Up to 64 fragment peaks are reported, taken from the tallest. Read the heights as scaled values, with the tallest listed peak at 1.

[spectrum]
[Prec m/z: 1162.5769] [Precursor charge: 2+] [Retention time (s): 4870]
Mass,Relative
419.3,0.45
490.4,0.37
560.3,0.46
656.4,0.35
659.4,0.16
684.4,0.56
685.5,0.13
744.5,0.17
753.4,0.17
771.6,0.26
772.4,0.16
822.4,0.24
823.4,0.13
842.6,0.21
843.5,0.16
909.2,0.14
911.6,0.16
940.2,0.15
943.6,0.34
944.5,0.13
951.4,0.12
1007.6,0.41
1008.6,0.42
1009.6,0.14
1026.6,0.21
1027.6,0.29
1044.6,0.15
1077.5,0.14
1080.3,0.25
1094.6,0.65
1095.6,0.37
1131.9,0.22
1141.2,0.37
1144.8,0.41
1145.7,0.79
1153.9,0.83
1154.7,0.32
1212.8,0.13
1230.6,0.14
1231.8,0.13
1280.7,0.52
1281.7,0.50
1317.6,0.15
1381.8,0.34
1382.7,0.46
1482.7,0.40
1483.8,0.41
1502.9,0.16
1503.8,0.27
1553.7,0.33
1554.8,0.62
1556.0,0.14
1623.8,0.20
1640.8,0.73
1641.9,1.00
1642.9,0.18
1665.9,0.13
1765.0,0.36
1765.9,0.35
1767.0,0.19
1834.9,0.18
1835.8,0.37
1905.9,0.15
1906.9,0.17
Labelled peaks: 560.3 is y6, 659.4 is y7, 822.4 is y8, 1007.6 is y10, 1094.6 is y11, 1280.7 is y12, 1381.8 is y13, 1482.7 is y14, 1553.7 is y15, 1640.8 is y16, 1834.9 is y17, 1905.9 is y18, 419.3 is b1, 490.4 is b2, 684.4 is b3, 771.6 is b4, 842.6 is b5, 943.6 is b6, 1044.6 is b7, 1230.6 is b8, 1317.6 is b9, 1502.9 is b11, 1665.9 is b12, 1765.0 is b13, 911.6 is b14^2, 940.2 is b15^2, 1077.5 is y11-NH3, 1623.8 is y16-NH3, 909.2 is y17-H2O^2, 753.4 is b4-H2O, 1026.6 is b7-H2O, 1027.6 is b7-NH3, 1212.8 is b8-H2O, 656.4 is a3, 1153.9 is p-H2O^2, 685.5 is b3 isotope, 772.4 is b4 isotope, 823.4 is y8 isotope, 944.5 is b6 isotope, 1095.6 is y11 isotope, 1231.8 is b8 isotope, 1281.7 is y12 isotope, 1483.8 is y14 isotope, 1765.9 is b13 isotope, 1906.9 is y18 isotope
Likeliest peptide: (+304.21)-NAH(+57.02)SATTWSGQYVGGAEAR
Estimated confidence: 90%
Molecular formula: C93[13C]7H151N29[15N]2O33; Mass error: +5.4 ppm; Backbone bonds with an ion: 14 of 18; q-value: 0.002; Protein: Streptavidin (P22629); Residues: 109-127; Species: Streptomyces avidinii; Observed mass: 2323.139 Da; Residues the ladder does not order: G10-Q11, A16-R19

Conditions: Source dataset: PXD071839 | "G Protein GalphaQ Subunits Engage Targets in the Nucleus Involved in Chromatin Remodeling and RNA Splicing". Organism: Homo sapiens. The sample: strain: HEK293A; material: cells; extract: streptavidin pulldown of biotinylated proteins; multiplexed conditions: Galphaq(Q209L)-TurboID, Galphaq(wild type)-TurboID, TurboID-CaaX control. The sample was digested using trypsin. Acquisition: CID on Orbitrap Fusion. Fragment m/z values are accurate only to about 0.5.